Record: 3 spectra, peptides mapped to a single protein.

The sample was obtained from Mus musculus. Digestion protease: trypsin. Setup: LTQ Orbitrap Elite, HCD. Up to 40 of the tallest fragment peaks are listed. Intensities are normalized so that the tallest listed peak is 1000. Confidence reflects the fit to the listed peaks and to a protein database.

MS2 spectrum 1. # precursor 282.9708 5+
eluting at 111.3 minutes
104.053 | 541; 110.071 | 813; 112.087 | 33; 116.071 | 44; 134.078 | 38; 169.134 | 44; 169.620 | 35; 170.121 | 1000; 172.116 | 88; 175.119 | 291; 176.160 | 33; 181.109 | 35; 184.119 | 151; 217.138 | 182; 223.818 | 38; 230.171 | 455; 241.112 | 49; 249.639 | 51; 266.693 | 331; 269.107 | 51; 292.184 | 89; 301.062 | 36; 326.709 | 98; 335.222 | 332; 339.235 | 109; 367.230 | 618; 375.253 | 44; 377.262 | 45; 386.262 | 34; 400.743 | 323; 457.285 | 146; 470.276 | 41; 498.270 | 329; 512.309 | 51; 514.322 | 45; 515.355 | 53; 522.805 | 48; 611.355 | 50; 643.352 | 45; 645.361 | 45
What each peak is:
104.053 → imm. M
110.071 → imm. H
112.087 → imm. R-NH3
175.119 → y1
184.119 → b1 2+
223.818 → y3 3+
230.171 → cleaved tag
241.112 → internal MH-CO
249.639 → b2 2+
266.693 → y2 2+
269.107 → internal MH
326.709 → y3-NH3 2+
335.222 → y3 2+
339.235 → a1
367.230 → b1
400.743 → y4 2+
457.285 → y5 2+
470.276 → a2
498.270 → b2
515.355 → y2-NH3
522.805 → y6 2+
611.355 → b3
Proposed peptide: [TMT6plex]-HMIMHK[TMT6plex]R
Probability correct: 99%

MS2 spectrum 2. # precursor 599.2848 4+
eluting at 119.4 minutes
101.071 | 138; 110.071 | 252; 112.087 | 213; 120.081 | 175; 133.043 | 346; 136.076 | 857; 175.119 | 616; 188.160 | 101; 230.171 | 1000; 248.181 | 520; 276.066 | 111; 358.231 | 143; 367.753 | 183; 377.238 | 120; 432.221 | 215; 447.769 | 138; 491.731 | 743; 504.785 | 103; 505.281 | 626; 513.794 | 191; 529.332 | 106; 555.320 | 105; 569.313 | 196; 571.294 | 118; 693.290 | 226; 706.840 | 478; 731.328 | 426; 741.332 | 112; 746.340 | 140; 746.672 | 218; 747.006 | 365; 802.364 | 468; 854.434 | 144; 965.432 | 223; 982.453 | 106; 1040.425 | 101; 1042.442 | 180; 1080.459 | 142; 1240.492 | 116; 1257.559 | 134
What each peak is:
101.071 → imm. Q
112.087 → imm. R-NH3
120.081 → imm. F
133.043 → imm. C(cam)
136.076 → imm. Y
175.119 → y1
230.171 → cleaved tag
276.066 → internal C[Carbamidomethyl]D
367.753 → b2 2+
377.238 → b1
432.221 → y3
447.769 → b3 2+
491.731 → y7 2+
505.281 → b4 2+
569.313 → b5 2+
571.294 → y4-NH3
693.290 → y10 2+
706.840 → b7 2+
731.328 → y5-NH3
802.364 → y6-NH3
965.432 → y7-NH3
982.453 → y7
1080.459 → y8-NH3
1240.492 → y9-NH3
Proposed peptide: [TMT6plex]-FK[TMT6plex]C[Carbamidomethyl]DQC[Carbamidomethyl]DYAC[Carbamidomethyl]RQER
Probability correct: 99%

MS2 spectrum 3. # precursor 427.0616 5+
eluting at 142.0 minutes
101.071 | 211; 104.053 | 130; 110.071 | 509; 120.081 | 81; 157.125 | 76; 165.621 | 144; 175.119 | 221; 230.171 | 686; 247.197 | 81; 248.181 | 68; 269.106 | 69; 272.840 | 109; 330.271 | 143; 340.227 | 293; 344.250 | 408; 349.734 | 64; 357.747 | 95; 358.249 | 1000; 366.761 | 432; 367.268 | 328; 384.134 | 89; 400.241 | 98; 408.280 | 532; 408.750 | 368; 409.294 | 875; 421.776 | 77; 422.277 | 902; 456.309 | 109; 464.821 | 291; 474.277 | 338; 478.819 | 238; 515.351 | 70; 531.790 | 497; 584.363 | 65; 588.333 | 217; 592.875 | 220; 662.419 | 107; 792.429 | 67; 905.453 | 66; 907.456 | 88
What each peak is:
101.071 → imm. Q
104.053 → imm. M
110.071 → imm. H
120.081 → imm. F
175.119 → y1
230.171 → cleaved tag
269.106 → internal MH
272.840 → y4 3+
340.227 → y3 2+
349.734 → b2-NH3 2+
358.249 → b2 2+
384.134 → internal DMH
400.241 → y4-NH3 2+
422.277 → b3 2+
474.277 → y5 2+
478.819 → b4 2+
515.351 → y2-NH3
531.790 → y6 2+
584.363 → b6-NH3 2+
588.333 → y7 2+
592.875 → b6 2+
662.419 → y3-NH3
Proposed peptide: [TMT6plex]-QK[TMT6plex]QLLDMHFK[TMT6plex]R
Probability correct: 99%

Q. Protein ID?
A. Transcriptional repressor CTCF (Ctcf, Q61164).

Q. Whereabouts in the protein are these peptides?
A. FKCDQCDYACRQER (495-508), HMIMHKR (509-515), QKQLLDMHFKR (534-544).

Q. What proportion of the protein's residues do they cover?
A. 4% (32 of 736 residues).